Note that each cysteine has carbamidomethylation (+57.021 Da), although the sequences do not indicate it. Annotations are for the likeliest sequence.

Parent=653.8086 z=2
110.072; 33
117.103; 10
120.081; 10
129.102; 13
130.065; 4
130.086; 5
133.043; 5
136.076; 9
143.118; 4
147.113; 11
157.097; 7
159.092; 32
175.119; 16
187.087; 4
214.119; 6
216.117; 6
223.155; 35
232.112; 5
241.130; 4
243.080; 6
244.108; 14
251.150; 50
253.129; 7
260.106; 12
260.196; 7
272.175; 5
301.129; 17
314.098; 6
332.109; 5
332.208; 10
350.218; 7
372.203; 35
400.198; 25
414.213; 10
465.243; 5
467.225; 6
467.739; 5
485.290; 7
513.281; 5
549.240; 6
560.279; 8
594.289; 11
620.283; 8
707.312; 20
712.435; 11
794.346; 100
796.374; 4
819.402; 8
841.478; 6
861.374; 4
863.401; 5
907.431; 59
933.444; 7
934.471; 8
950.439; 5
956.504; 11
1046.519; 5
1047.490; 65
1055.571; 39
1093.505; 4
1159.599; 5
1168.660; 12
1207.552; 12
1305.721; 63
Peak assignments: 175.119 y1 +R; 549.240 y4 +CVD; 620.283 y5 +A; 707.312 y6 +S; 794.346 y7 +S; 907.431 y8 +I; 1093.505 y9 +W; 1207.552 y11 +GG; 157.097 b2 +VG; 214.119 b3 +G; 400.198 b4 +W; 513.281 b5 +I; 129.102 a2; 372.203 a4; 485.290 a5; 301.129 int GGW; 414.213 int GGWI; 133.043 immonium C(cam); 159.092 immonium W
Candidates:
1) VGGWISSACVDR - probable
Modified residues: only the fixed ones
Chemical formula: C55H87N17O18S
Theoretical neutral mass: 1305.6136 Da
Share of listed intensity explained: 41%
Backbone bonds with an ion: 9 of 11
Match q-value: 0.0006
Neutral mass: 1305.603 Da

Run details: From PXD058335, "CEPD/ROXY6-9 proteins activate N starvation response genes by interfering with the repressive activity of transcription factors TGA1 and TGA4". The sample was taken from Arabidopsis thaliana. Peptides were generated by digestion with trypsin. Instrument | Q Exactive HF. Processing: isotope clusters collapsed and converted to charge 1; other peaks left as measured.